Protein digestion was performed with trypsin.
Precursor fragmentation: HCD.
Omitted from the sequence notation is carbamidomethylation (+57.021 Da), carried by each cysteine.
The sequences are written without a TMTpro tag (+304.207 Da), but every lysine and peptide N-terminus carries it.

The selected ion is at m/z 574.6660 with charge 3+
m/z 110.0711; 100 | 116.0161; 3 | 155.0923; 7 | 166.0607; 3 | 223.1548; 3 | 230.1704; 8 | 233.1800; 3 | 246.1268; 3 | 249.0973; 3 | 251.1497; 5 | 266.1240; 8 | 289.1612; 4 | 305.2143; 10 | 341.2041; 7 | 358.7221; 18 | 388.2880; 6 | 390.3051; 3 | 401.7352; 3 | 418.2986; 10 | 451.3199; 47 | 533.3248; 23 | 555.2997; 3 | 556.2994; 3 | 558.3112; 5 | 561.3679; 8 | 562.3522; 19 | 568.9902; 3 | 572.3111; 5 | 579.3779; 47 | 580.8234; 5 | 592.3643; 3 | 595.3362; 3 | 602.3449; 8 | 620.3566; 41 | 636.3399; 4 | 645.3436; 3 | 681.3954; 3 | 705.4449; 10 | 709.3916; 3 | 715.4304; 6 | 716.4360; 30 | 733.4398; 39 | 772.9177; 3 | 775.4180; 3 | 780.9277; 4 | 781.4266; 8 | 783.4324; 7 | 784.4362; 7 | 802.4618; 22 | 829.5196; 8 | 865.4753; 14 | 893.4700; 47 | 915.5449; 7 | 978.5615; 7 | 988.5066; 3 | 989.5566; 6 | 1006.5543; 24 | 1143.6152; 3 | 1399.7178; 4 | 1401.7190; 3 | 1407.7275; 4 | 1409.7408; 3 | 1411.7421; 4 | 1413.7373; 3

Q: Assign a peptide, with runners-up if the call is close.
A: LDSLCLHQK
Confidence: confident

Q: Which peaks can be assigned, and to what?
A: imm(H) at 110.0711 | internal LH-CO at 223.1548 | internal LH at 251.1497 | internal HQ at 266.1240 | tag ion at 305.2143 | y3++ at 358.7221 | a1+ at 390.3051 | b1+ at 418.2986 | y1+ at 451.3199 | b2+ at 533.3248 | y2-H2O+ at 561.3679 | y2-NH3+ at 562.3522 | p-NH3+++ at 568.9902 | b7++ at 572.3111 | y2+ at 579.3779 | a3+ at 592.3643 | y7++ at 595.3362 | b3-H2O+ at 602.3449 | b3+ at 620.3566 | b8++ at 636.3399 | a4+ at 705.4449 | b4-H2O+ at 715.4304 | y3+ at 716.4360 | b4+ at 733.4398 | y4+ at 829.5196 | a5+ at 865.4753 | b5+ at 893.4700 | a6+ at 978.5615 | y5+ at 989.5566 | b6+ at 1006.5543 | b7+ at 1143.6152

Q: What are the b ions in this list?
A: b1, b2, b3, b4, b5, b6, b7 and b8.

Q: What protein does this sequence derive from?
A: Uncharacterized protein CXorf38 (CXorf38, Q8TB03), residues 296 to 304.